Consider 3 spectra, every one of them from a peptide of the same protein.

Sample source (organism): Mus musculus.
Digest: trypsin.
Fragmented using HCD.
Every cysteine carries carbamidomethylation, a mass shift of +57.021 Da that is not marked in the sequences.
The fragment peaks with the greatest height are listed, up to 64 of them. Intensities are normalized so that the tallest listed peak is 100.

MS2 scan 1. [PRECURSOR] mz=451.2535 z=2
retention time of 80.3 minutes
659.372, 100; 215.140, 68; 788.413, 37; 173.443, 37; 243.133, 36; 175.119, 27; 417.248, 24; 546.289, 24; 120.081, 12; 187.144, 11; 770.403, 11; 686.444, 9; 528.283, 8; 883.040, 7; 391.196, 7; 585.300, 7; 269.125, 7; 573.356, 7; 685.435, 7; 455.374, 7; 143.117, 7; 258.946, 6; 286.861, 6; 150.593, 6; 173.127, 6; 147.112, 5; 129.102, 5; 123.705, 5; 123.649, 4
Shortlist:
1) LELEIER - 0.95
Peaks accounted for:
| m/z | ion |
|---|---|
| 175.12 | y1 |
| 215.14 | a2 |
| 243.13 | b2 |
| 417.25 | y3 |
| 528.28 | y4-H2O |
| 546.29 | y4 |
| 659.37 | y5 |
| 770.40 | y6-H2O |
| 788.41 | y6 |

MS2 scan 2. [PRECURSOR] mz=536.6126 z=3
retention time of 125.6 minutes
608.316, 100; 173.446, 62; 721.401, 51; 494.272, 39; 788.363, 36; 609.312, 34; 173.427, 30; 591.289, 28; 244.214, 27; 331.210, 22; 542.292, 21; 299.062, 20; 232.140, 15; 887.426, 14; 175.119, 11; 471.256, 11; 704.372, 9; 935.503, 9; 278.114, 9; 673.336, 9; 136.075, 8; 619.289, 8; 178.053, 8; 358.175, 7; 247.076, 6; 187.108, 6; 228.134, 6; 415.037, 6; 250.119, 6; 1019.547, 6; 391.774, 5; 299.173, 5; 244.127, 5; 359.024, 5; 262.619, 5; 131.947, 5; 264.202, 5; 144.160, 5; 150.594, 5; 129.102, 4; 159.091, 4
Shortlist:
1) DKNIAMDVLNYVGR - 0.99
Peaks accounted for:
| m/z | ion |
|---|---|
| 136.08 | imm Y |
| 175.12 | y1 |
| 228.13 | internal NI |
| 232.14 | y2 |
| 244.13 | b2 |
| 247.08 | internal MD |
| 250.12 | internal NY-CO |
| 278.11 | internal NY |
| 299.17 | internal NIA |
| 331.21 | y3 |
| 358.18 | b3 |
| 471.26 | b4 |
| 494.27 | y4 |
| 542.29 | b5 |
| 591.29 | y5-NH3 |
| 608.32 | y5 |
| 673.34 | b6 |
| 704.37 | y6-NH3 |
| 721.40 | y6 |
| 788.36 | b7 |
| 887.43 | b8 |
| 935.50 | y8 |

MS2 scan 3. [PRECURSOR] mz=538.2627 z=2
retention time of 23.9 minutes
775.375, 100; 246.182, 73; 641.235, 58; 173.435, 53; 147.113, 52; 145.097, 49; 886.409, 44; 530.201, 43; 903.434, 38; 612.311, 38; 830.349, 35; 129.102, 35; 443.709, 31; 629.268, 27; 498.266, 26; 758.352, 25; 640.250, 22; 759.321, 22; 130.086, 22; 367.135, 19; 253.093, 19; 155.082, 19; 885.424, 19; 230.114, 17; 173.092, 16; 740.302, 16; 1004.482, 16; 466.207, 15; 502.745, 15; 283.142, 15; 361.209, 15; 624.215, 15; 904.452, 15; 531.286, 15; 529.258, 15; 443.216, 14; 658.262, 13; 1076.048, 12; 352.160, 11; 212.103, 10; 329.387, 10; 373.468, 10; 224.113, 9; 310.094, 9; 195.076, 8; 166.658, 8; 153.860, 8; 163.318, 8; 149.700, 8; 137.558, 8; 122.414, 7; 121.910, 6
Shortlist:
1) ATQYNHDVK - 0.99
Peaks accounted for:
| m/z | ion |
|---|---|
| 129.10 | y1-H2O |
| 130.09 | y1-NH3 |
| 145.10 | a2 |
| 147.11 | y1 |
| 155.08 | b2-H2O |
| 173.09 | b2 |
| 212.10 | internal TQ-H2O |
| 230.11 | internal TQ |
| 246.18 | y2 |
| 253.09 | internal HD |
| 283.14 | b3-H2O |
| 352.16 | internal HDV |
| 361.21 | y3 |
| 367.14 | internal NHD |
| 443.22 | y7-H2O^2 |
| 443.71 | y7-NH3^2 |
| 466.21 | internal NHDV |
| 498.27 | y4 |
| 502.75 | y8^2 |
| 529.26 | precursor-H2O^2 |
| 530.20 | internal YNHD |
| 612.31 | y5 |
| 758.35 | y6-NH3 |
| 775.38 | y6 |
| 830.35 | b7 |
| 885.42 | y7-H2O |
| 886.41 | y7-NH3 |
| 903.43 | y7 |
| 1004.48 | y8 |

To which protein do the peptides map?
Afadin- and alpha-actinin-binding protein (Ssx2ip, Q8VC66).

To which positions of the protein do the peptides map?
ATQYNHDVK (191-199), DKNIAMDVLNYVGR (221-234), LELEIER (387-393).

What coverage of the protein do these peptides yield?
Residues covered: 30; residues in the protein: 615; coverage: 5%.